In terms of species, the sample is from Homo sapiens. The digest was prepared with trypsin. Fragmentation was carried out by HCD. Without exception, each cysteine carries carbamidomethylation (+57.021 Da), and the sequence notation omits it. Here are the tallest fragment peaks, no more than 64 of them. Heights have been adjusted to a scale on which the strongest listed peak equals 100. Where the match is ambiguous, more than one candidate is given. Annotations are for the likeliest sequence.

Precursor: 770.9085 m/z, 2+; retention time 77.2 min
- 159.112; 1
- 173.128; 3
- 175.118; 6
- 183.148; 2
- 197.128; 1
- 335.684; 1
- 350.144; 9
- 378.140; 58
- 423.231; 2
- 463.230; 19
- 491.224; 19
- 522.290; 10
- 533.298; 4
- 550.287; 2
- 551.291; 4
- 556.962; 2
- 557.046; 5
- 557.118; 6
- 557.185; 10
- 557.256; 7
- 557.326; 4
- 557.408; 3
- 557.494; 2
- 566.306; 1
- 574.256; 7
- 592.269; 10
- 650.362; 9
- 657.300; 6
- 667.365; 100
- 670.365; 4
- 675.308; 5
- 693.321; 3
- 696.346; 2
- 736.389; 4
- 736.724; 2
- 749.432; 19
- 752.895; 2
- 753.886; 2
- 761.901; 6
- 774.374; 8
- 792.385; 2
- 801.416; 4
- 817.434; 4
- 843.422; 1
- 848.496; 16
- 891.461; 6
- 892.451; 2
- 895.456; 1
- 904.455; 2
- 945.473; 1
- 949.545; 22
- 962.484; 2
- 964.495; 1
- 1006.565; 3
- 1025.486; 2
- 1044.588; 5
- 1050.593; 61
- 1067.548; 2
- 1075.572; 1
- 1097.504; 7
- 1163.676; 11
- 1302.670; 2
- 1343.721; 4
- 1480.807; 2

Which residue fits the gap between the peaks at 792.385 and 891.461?
They sit 99.076 apart, and that matches valine (V) (residue mass 99.068).

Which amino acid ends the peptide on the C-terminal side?
Arginine, i.e. R.

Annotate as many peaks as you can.
  1050.59 y9
  378.14 b3
  949.55 y8
  749.43 y6
  463.23 a4
  491.22 b4
  848.50 y7
  1163.68 y10
  592.27 b5
  650.36 y5
  350.14 a3
  774.37 b7-H2O
  574.26 b5-H2O
  891.46 b8
  761.90 parent-H2O²⁺
  175.12 y1
  675.31 b6-H2O
  551.29 y4
  693.32 b6
  792.39 b7
  423.23 y3

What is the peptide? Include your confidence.
1. (pyro)-QEHITTVVVQTFR: 99%

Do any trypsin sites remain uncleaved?
Zero.

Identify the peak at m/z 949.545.
It is y8 at m/z 949.545: the last 8 residues (TVVVQTFR), charge 1+.